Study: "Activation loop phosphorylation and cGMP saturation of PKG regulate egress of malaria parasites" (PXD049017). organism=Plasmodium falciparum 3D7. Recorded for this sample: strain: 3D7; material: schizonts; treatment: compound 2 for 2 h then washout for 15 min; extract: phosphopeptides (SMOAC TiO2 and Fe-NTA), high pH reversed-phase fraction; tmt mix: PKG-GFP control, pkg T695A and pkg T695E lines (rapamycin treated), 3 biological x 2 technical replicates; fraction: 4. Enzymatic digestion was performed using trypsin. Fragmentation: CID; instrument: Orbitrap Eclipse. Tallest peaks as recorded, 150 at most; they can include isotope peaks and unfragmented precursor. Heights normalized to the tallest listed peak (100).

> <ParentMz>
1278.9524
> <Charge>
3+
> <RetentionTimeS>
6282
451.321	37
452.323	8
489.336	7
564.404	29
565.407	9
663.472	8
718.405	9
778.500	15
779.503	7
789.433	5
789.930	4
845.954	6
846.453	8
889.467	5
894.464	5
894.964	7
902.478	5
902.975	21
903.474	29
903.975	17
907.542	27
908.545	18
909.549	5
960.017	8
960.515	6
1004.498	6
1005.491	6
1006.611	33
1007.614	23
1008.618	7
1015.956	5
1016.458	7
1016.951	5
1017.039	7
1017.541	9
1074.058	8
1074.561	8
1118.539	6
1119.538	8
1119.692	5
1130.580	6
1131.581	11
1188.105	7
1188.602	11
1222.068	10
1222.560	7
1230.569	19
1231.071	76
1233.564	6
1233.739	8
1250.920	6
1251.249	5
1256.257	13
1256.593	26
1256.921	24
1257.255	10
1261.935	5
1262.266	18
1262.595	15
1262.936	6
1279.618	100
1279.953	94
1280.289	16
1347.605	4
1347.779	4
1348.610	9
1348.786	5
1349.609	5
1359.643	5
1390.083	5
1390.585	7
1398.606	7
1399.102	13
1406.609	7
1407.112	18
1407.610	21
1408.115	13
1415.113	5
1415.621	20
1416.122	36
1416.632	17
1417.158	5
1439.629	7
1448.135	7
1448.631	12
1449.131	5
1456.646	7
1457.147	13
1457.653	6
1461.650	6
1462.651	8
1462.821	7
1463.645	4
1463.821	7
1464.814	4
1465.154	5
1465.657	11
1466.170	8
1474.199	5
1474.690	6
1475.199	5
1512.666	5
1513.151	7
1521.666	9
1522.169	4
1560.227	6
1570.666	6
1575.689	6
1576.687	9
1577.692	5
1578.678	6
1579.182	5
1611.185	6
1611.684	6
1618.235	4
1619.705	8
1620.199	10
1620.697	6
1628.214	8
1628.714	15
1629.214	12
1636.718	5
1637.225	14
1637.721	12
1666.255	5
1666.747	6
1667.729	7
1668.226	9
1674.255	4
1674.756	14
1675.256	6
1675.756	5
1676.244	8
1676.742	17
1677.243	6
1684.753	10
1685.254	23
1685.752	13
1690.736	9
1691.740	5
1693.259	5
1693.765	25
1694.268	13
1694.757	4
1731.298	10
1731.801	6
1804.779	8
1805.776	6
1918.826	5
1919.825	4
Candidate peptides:
1. [+304.2071]-AINDGNDNDNNNNN[+0.9840]NINNNNNNIVEDVLK[+304.2071] | 15%
2. [+304.2071]-AINDGNDNDNNNNNNINNN[+0.9840]NNNIVEDVLK[+304.2071] | 15%
3. [+304.2071]-AINDGNDNDNNNN[+0.9840]NNINNNNNNIVEDVLK[+304.2071] | 15%
4. [+304.2071]-AINDGNDNDNNNNNNINNNN[+0.9840]NNIVEDVLK[+304.2071] | 10%
5. something else | 45%
These differ only in where the modification sits.
Measured neutral mass: 3833.835 Da
What each peak is, taking the likeliest candidate: 451.321 y(1), 452.323 y(1) M+1, 489.336 b(2), 564.404 y(2), 565.407 y(2) M+1, 663.472 y(3), 718.405 b(4), 778.500 y(4), 779.503 y(4) M+1, 889.467 b(6), 902.478 y(13)++, 907.542 y(5), 908.545 y(5) M+1, 909.549 y(5) M+2, 1004.498 b(7), 1006.611 y(6), 1007.614 y(6) M+1, 1008.618 y(6) M+2, 1118.539 b(8), 1119.538 b(8) M+1, 1119.692 y(7), 1130.580 y(17)++, 1233.564 b(9), 1233.739 y(8), 1347.605 b(10), 1347.779 y(9), 1348.786 y(9) M+1, 1461.650 b(11), 1462.651 b(11) M+1, 1463.645 b(11) M+2, 1575.689 b(12), 1576.687 b(12) M+1, 1577.692 b(12) M+2, 1804.779 b(14), 1805.776 b(14) M+1, 1918.826 b(15), 1919.825 b(15) M+1